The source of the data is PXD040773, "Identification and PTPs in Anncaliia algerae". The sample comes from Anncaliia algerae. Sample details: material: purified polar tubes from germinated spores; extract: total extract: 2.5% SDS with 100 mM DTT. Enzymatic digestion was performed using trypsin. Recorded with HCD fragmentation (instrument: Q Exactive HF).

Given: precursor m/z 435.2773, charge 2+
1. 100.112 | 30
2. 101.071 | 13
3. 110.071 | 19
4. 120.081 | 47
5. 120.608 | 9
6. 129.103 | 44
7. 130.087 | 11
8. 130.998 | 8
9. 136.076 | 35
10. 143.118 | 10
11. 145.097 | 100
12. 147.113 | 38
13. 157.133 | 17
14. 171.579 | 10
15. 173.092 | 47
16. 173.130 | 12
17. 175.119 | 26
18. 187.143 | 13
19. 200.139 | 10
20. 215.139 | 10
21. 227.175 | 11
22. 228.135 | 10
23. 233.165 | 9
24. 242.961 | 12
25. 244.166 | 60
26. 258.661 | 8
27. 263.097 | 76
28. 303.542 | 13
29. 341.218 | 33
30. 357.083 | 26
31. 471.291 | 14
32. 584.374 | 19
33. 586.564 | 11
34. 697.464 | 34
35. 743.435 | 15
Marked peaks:
* 145.097 = a2
* 244.166 = y2
* 173.092 = b2
* 129.103 = y1-H2O
* 147.113 = y1
* 697.464 = y6
* 341.218 = int LIN
* 584.374 = y5
* 471.291 = y4
* 130.087 = y1-NH3
Putative peptide: TALINLPK, probability 99%
Mods: none
Molecular formula: C40H72N10O11
Calculated mass: 868.5382 Da
Precursor mass error: +2.1 ppm
Matched intensity: 47%
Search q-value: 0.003
Source protein: Uncharacterized protein (H312_03032, A0A059EXF8)
Protein positions: 294-301
Taxon: Anncaliia algerae